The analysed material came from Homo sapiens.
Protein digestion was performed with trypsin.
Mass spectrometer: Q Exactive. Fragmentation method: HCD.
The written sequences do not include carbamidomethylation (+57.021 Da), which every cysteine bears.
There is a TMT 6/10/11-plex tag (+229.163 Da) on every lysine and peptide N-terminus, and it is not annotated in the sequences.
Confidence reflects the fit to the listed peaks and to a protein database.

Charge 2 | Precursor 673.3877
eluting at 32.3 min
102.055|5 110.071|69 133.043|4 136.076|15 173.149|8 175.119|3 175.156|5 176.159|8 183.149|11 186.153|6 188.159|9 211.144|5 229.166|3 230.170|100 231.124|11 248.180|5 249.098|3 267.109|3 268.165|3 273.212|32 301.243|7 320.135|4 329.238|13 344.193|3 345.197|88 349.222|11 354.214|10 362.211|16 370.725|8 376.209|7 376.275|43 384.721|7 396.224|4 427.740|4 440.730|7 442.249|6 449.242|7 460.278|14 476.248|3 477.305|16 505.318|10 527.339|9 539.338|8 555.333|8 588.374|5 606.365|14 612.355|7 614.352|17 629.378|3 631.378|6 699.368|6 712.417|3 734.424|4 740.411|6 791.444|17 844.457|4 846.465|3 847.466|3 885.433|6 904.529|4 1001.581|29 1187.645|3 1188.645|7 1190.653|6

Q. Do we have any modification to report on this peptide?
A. No, none to report.

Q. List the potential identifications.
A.
* DPLGQTEK (0.99)

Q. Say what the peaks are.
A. 376.275 [y1] | 505.318 [y2] | 606.365 [y3] | 734.424 [y4] | 791.444 [y5] | 396.224 [y5++] | 904.529 [y6] | 1001.581 [y7] | 345.197 [b1] | 442.249 [b2] | 555.333 [b3] | 612.355 [b4] | 740.411 [b5] | 527.339 [a3] | 712.417 [a5] | 268.165 [PLG internal] | 102.055 [immonium E] | 230.170 [intact tag]

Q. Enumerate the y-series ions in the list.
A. y1, y2, y3, y4, y5, y6 and y7.

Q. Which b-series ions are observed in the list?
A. b1, b2, b3, b4 and b5.

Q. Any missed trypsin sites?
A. No missed cleavages.